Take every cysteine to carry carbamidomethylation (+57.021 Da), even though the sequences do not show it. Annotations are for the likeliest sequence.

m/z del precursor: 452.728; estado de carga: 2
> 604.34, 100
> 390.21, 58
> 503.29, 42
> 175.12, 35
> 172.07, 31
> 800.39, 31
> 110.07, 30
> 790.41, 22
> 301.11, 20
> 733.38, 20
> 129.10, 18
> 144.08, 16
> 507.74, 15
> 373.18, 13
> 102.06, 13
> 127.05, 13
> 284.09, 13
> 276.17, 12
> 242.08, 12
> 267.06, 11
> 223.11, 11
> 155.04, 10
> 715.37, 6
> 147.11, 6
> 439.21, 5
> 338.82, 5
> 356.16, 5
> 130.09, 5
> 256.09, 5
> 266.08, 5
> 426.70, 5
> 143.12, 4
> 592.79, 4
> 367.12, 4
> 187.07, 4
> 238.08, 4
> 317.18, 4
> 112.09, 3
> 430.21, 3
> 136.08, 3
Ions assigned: {"102.06": "imm. E", "112.09": "imm. R-NH3", "144.08": "a2+", "155.04": "b2-NH3+", "172.07": "b2+", "175.12": "y1+", "187.07": "internal GE", "276.17": "y2+", "284.09": "b3-NH3+", "301.11": "b3+", "373.18": "y3-NH3+", "390.21": "y3+", "503.29": "y4+", "604.34": "y5+", "715.37": "y6-H2O+", "733.38": "y6+", "790.41": "y7+"}
Hits: {"NGETINTR": 0.99}
Theoretical neutral mass: 903.4410 Da | Explained intensity: 67% | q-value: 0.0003 | Order taken from the database: none

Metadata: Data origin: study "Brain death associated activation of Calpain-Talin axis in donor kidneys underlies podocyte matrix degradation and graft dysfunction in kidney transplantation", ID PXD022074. Sample: Homo sapiens. Sample details: run type: fraction series; material: kidney cortex biopsy, pooled; fraction: gel slice 09. The digesting enzyme was trypsin. What were the spectra measured on? Q Exactive HF.